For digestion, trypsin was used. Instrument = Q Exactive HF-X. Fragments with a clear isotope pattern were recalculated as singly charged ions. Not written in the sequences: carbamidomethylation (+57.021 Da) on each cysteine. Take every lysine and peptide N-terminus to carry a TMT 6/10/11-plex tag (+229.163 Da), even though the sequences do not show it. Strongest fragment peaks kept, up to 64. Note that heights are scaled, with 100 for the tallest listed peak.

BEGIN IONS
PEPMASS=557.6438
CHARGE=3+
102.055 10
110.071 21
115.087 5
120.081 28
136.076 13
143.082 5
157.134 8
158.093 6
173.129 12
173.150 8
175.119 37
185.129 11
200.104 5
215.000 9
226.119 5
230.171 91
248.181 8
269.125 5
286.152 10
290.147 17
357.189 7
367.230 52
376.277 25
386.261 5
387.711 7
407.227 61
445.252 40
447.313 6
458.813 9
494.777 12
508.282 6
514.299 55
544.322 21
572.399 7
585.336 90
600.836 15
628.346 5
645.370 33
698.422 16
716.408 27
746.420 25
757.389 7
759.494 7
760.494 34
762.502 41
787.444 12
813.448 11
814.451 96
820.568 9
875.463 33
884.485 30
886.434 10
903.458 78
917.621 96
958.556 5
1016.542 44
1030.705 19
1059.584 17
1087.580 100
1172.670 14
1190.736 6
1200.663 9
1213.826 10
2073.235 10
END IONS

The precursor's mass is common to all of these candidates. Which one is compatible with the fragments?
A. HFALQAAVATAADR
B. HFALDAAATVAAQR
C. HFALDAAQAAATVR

Choice B (HFALDAAATVAAQR). Totals of matched b and y ions: 7 for A, 13 for B and 10 for C.

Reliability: 99%
Peak annotations:
  110.071 immonium H
  120.081 immonium F
  158.093 y1-NH3
  175.119 y1
  230.171 tag ion
  286.152 y2-NH3
  357.189 y3-NH3
  367.230 b1
  407.227 b5 2+
  445.252 y4
  514.299 b2
  544.322 y5
  585.336 b3
  628.346 y6-NH3
  645.370 y6
  698.422 b4
  716.408 y7
  787.444 y8
  813.448 b5
  884.485 b6